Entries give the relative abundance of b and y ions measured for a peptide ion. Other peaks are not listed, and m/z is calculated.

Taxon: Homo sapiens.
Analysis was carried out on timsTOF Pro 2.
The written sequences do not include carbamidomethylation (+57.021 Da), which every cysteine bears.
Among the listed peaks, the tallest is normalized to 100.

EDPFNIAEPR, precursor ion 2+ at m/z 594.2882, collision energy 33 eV
[272.172,65] [y2]; [401.214,94] [y3]; [472.251,100] [y4]; [489.198,46] [b4]; [585.336,46] [y5]; [699.378,78] [y6]; [846.447,85] [y7]; [943.500,72] [y8]

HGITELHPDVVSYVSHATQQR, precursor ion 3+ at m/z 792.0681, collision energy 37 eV
[394.706,46] [b7(2+)]; [409.219,38] [b4]; [538.262,18] [b5]; [545.275,52] [y9(2+)]; [588.791,80] [y10(2+)]; [603.321,38] [y5]; [638.326,66] [y11(2+)]; [651.346,16] [b6]; [740.380,56] [y6]; [788.405,66] [b7];
[793.900,100] [y14(2+)]; [827.412,79] [y7]; [918.971,98] [y16(2+)]; [926.480,43] [y8]; [1034.016,90] [y18(2+)]

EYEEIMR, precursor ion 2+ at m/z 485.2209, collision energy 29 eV
[293.113,32] [b2]; [306.159,41] [y2]; [419.243,37] [y3]; [548.286,100] [y4]; [677.329,75] [y5]; [840.392,9] [y6]

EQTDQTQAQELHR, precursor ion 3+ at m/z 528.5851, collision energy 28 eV
[258.108,38] [b2]; [312.178,21] [y2]; [359.156,36] [b3]; [425.262,35] [y3]; [441.233,69] [y7(2+)]; [491.757,32] [y8(2+)]; [554.305,36] [y4]; [555.786,58] [y9(2+)]; [613.300,47] [y10(2+)]; [663.823,42] [y11(2+)];
[682.363,69] [y5]; [703.289,40] [b6]; [753.400,100] [y6]; [881.459,33] [y7]; [982.506,36] [y8]

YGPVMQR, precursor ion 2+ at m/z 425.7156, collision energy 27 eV
[221.092,29] [b2]; [303.178,15] [y2]; [318.145,31] [b3]; [434.218,48] [y3]; [533.286,46] [y4]; [630.339,56] [y5]; [687.361,100] [y6]

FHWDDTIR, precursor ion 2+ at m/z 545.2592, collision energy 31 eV
[285.135,58] [b2]; [389.251,71] [y3]; [471.214,34] [b3]; [504.278,32] [y4]; [619.305,100] [y5]; [805.384,97] [y6]; [942.443,48] [y7]

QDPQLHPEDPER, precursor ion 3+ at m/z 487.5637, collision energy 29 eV
[371.672,61] [y6(2+)]; [401.214,100] [y3]; [440.201,44] [y7(2+)]; [496.743,32] [y8(2+)]; [516.241,57] [y4]; [609.299,50] [y10(2+)]; [645.284,72] [y5]; [742.337,65] [y6]

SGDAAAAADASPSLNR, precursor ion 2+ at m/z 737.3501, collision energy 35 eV
[260.088,64] [b3]; [331.125,28] [b4]; [402.162,96] [b5]; [473.199,99] [b6]; [544.236,44] [b7]; [586.331,100] [y5]; [615.273,35] [b8]; [673.363,91] [y6]; [730.300,32] [b9]; [744.400,47] [y7];
[801.337,13] [b10]; [859.427,51] [y8]; [888.369,29] [b11]; [930.464,85] [y9]; [1001.501,86] [y10]; [1072.538,99] [y11]; [1143.575,46] [y12]

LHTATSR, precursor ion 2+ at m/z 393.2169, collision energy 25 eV
[251.150,51] [b2]; [363.199,35] [y3]; [434.236,59] [y4]; [535.283,100] [y5]; [672.342,30] [y6]

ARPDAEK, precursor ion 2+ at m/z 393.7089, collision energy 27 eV
[228.146,36] [b2]; [276.155,14] [y2]; [347.193,28] [y3]; [440.225,100] [b4]; [462.219,26] [y4]; [511.262,39] [b5]; [559.272,36] [y5]; [640.305,37] [b6]; [715.373,28] [y6]